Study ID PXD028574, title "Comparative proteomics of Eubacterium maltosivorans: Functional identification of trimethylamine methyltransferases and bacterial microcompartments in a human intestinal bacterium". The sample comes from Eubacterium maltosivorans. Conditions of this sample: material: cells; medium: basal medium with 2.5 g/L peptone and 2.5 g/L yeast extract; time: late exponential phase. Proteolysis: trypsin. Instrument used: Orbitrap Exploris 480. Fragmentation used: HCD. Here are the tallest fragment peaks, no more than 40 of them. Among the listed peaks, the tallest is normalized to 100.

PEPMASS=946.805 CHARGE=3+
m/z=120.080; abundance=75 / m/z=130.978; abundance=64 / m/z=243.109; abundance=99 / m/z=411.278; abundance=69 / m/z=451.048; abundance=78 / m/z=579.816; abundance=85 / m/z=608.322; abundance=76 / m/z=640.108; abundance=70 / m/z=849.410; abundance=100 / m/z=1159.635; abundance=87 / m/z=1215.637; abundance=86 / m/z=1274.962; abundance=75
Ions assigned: 849.410 (y7), 243.109 (b3), 1215.637 (y11), 579.816 (y10^2+), 608.322 (y11^2+), 120.080 (imm. F)
Proposed sequence: GNAIGMSSVVTTETFQGPVIETQC[+71.0371]IGK (prob. 0.35); or another sequence or form (prob. 0.65)
Observed mass: 2837.393 Da